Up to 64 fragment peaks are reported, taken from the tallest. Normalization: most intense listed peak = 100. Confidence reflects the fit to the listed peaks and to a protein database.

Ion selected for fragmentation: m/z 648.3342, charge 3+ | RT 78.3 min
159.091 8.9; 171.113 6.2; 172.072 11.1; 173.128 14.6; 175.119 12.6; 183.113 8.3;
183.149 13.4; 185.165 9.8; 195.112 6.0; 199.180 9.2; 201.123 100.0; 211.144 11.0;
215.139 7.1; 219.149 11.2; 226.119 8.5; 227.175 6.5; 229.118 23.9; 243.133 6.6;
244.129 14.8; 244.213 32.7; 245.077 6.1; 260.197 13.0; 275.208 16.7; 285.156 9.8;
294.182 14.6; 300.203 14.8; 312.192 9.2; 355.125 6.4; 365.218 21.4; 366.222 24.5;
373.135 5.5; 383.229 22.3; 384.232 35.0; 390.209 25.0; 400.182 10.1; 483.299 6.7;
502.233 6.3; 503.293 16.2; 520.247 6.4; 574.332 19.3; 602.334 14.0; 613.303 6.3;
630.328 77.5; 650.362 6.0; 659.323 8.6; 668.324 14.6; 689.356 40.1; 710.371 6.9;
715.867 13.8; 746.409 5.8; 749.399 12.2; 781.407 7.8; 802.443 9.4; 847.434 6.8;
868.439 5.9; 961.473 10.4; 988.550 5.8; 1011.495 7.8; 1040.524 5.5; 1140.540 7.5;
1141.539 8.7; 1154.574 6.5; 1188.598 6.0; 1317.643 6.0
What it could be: {"DLNGIIENLNHTDAYLK": "99%"}
Chemical formula: C85H135N23O29
Error: +0.6 ppm
Matched intensity: 24%
Backbone bonds with an ion: 9 of 16
Protein: Uncharacterized protein (EHI_169970, C4M1B9)
Location: 212-228
Organism: Entamoeba histolytica
Fragment matches: 201.123 a2, 229.118 b2, 260.197 y2, 285.156 internal-LNG, 400.182 b4, 659.323 y11++, 710.371 y6, 715.867 y12++, 847.434 y7, 961.473 y8, 1188.598 y10, 1317.643 y11

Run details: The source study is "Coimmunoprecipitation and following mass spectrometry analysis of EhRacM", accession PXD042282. The specimen is from Entamoeba histolytica HM-1:IMSS. Sample details: strain: HM-1:IMSS; material: trophozoites; genotype: empty vector (pEhEx-HA mock); treatment: DSP crosslinking; medium: BIS medium; extract: anti-HA co-immunoprecipitation eluate. Proteins were subjected to digestion with trypsin. MS/MS acquired on Orbitrap Fusion Lumos.